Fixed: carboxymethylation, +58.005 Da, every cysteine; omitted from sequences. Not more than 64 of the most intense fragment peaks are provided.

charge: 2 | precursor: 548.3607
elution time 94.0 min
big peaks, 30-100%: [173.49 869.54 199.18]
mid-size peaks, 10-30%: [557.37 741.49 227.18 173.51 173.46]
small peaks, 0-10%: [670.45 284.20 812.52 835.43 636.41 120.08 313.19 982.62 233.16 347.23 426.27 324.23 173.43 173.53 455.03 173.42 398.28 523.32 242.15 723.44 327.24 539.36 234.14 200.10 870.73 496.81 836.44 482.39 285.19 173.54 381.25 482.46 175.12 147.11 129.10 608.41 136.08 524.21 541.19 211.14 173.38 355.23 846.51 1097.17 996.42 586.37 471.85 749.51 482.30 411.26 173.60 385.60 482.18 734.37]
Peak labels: y(1) 147.11, y(2) 234.14, y(3) 347.23, y(5) 557.37, y(6) 670.45, y(7) 741.49, y(8) 812.52, y(9) 869.54, y(10) 982.62, b(2) 227.18, b(3) 284.20, b(4) 355.23, b(5) 426.27, b(6) 539.36, b(7) 636.41, y(1)-H2O 129.10, a(2) 199.18, a(4) 327.24, a(5) 398.28, a(7) 608.41, GAA internal 200.10, LP internal 211.14, LGA internal 242.15, LGAA internal 313.19, LPL internal 324.23, PLLS internal 411.26
Possible sequences: {"LLGAALPLLSK": 0.99}
Mods: none
Calculated monoisotopic mass: 1094.7063 Da
Mass error: +0.5 ppm
Bond coverage: 10 of 10
Measured neutral mass: 1094.707 Da
Residues the ladder does not order: none

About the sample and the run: Sample: Sus scrofa. The digest was prepared with trypsin. MS/MS acquired on Orbitrap Fusion.